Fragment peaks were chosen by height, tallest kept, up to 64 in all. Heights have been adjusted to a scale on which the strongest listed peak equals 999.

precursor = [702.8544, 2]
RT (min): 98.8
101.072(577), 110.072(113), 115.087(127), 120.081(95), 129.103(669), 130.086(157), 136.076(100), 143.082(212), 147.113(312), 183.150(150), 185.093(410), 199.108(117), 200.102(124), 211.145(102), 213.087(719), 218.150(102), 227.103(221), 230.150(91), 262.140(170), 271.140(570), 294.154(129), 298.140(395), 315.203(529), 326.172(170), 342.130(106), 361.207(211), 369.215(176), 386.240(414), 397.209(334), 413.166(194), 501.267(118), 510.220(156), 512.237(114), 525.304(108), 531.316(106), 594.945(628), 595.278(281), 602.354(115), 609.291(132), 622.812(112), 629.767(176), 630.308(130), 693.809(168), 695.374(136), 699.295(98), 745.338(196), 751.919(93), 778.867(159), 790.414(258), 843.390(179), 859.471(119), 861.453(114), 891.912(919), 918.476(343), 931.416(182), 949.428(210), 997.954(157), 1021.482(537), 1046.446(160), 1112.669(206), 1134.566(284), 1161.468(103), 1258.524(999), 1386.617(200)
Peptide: AAQLCGAGMAAVVDK [firm]
Elemental formula: C58H101N17O19S2; Precursor mass error: +2.9 ppm; Intensity explained: 31%; Protein: Hexokinase-1 (HK1, P19367)
Peak identities:
101.072(577) <immonium Q>, 110.072(113) <unknown>, 115.087(127) <a2+>, 120.081(95) <unknown>, 129.103(669) <y1-H2O+>, 130.086(157) <y1-NH3+>, 136.076(100) <unknown>, 143.082(212) <b2+>, 147.113(312) <y1+>, 183.150(150) <unknown>, 185.093(410) <unknown>, 199.108(117) <unknown>, 200.102(124) <unknown>, 211.145(102) <unknown>, 213.087(719) <unknown>, 218.150(102) <unknown>, 227.103(221) <unknown>, 230.150(91) <unknown>, 262.140(170) <y2+>, 271.140(570) <b3+>, 294.154(129) <unknown>, 298.140(395) <unknown>, 315.203(529) <unknown>, 326.172(170) <unknown>, 342.130(106) <unknown>, 361.207(211) <y3+>, 369.215(176) <unknown>, 386.240(414) <unknown>, 397.209(334) <unknown>, 413.166(194) <unknown>, 501.267(118) <unknown>, 510.220(156) <unknown>, 512.237(114) <unknown>, 525.304(108) <unknown>, 531.316(106) <y5+>, 594.945(628) <unknown>, 595.278(281) <unknown>, 602.354(115) <y6+>, 609.291(132) <unknown>, 622.812(112) <y13-H2O++>, 629.767(176) <unknown>, 630.308(130) <unknown>, 693.809(168) <unknown>, 695.374(136) <unknown>, 699.295(98) <unknown>, 745.338(196) <unknown>, 751.919(93) <unknown>, 778.867(159) <unknown>, 790.414(258) <y8+>, 843.390(179) <unknown>, 859.471(119) <unknown>, 861.453(114) <y9+>, 891.912(919) <unknown>, 918.476(343) <y10+>, 931.416(182) <unknown>, 949.428(210) <unknown>, 997.954(157) <unknown>, 1021.482(537) <y11+>, 1046.446(160) <unknown>, 1112.669(206) <unknown>, 1134.566(284) <y12+>, 1161.468(103) <unknown>, 1258.524(999) <unknown>, 1386.617(200) <unknown>

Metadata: The sample was obtained from Homo sapiens. Sample conditions: material: brain tissue; clinical group: idiopathic Parkinson's disease. Protease for the digest: trypsin. MS instrument: Q Exactive HF | fragmentation: HCD.